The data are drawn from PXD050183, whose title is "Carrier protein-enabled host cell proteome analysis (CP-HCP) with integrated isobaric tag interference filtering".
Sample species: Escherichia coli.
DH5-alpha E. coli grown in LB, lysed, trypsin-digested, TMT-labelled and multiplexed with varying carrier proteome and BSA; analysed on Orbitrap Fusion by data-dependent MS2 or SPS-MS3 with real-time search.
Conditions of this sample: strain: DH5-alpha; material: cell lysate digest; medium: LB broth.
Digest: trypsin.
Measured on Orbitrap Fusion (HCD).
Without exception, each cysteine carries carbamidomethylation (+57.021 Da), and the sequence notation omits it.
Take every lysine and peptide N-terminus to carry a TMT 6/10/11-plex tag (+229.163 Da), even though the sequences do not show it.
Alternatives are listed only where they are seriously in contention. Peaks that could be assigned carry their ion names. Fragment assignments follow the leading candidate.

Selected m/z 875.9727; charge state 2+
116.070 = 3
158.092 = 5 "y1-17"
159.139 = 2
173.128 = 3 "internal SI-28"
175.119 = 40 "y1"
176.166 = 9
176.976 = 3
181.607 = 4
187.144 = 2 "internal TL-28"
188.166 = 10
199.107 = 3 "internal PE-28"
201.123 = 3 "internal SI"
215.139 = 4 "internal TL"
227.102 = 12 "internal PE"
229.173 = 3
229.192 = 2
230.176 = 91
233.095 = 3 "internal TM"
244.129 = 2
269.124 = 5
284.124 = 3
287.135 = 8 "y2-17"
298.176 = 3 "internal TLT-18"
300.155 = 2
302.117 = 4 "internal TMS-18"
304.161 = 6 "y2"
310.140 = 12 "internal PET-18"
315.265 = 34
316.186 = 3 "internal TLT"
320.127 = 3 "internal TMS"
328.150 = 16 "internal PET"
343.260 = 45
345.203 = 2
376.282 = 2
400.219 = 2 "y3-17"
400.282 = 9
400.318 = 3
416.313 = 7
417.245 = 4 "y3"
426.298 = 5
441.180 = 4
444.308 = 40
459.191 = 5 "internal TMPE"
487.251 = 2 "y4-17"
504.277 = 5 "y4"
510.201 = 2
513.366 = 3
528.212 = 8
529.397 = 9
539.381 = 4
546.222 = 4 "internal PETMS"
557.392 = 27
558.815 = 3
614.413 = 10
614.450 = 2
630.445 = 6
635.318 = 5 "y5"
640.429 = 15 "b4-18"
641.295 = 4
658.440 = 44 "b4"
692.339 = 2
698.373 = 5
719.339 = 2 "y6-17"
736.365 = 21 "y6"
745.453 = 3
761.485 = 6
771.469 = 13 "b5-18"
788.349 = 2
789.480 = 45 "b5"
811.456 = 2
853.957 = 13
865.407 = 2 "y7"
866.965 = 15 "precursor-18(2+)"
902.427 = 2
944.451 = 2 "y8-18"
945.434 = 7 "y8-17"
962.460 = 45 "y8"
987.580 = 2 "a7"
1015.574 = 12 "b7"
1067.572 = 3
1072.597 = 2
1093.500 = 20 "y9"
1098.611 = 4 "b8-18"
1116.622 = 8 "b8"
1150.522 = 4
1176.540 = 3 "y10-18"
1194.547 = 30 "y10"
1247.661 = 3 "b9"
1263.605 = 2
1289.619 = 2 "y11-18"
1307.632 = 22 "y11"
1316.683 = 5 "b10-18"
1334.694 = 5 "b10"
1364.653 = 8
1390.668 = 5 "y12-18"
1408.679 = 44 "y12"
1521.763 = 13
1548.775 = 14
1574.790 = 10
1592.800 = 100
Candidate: LTLTMPETMSIER (0.99)
Molecular formula: C72[13C]4H132N17[15N]O24S2; Error: +5.7 ppm; Bonds covered: 12 of 12; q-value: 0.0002; Protein's organism: Escherichia coli; Stretches of unproven order: none